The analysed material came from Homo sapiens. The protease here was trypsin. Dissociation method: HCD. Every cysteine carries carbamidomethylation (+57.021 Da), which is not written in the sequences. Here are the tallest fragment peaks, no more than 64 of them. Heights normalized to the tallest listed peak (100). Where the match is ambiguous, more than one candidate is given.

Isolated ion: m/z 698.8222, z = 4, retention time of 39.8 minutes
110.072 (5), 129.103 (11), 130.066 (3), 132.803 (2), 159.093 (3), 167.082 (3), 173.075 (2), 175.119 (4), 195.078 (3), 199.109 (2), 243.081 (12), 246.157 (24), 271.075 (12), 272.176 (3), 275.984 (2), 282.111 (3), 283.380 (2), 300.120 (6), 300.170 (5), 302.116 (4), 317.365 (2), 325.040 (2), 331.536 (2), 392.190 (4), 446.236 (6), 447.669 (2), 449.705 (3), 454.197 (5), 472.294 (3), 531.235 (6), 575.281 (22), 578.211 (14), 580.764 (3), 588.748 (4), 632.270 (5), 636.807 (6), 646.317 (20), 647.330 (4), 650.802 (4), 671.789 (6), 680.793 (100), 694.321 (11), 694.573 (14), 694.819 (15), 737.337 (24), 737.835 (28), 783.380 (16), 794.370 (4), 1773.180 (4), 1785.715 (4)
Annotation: Imm-H = 110.072 | Imm-W = 159.093 | y1 = 175.119 | y2 = 246.157 | int. WI-CO = 272.176 | int. PSD-H2O = 282.111 | int. PSD = 300.120 | int. WI = 300.170 | int. DW = 302.116 | y7(2+) = 392.190 | y4 = 446.236 | y8(2+) = 449.705 | y12(3+) = 454.197 | y9(2+) = 531.235 | y5 = 575.281 | int. PSDYD = 578.211 | y10(2+) = 588.748 | y11(2+) = 632.270 | y6 = 646.317 | y12-H2O(2+) = 671.789 | y12(2+) = 680.793 | precursor-H2O(4+) = 694.321 | precursor-NH3(4+) = 694.573 | precursor-NH3(4+) iso1 = 694.819 | y13(2+) = 737.337 | y13(2+) iso1 = 737.835 | y7 = 783.380
Leading candidate: [Carbamyl]-MDKEETKDWILPSDYDHAEAEAR - almost certain, 99%
PTMs: carbamylation on the N-terminus; Chemical formula: C119H178N32O44S; Organism: Homo sapiens; Precursor neutral mass: 2791.260 Da